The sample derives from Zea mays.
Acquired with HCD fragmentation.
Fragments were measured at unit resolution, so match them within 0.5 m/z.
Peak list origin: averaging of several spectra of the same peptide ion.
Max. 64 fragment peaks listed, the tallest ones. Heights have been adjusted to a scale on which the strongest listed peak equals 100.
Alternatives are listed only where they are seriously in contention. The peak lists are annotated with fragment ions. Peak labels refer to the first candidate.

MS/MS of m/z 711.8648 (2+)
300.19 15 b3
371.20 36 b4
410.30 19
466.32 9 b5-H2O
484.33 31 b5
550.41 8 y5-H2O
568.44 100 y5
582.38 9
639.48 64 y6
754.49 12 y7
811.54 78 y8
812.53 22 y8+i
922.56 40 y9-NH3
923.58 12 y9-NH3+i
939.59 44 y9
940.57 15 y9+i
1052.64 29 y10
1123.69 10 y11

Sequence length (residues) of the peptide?
14 residues long.

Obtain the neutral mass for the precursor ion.
1421.715 Da, where the mass equals 2 times (m/z − 1.00728).

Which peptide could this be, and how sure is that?
SDPALQGDAPPQVK (0.99)

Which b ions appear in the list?
b3, b4 and b5.

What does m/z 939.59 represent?
m/z 939.59 is labelled y9, which refers to the last 9 residues (QGDAPPQVK), charge 1+.

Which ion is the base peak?
Ion y5 is the peak at m/z 568.44: the last 5 residues (PPQVK), charge 1+.

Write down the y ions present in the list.
y5, y6, y7, y8, y9, y10 and y11.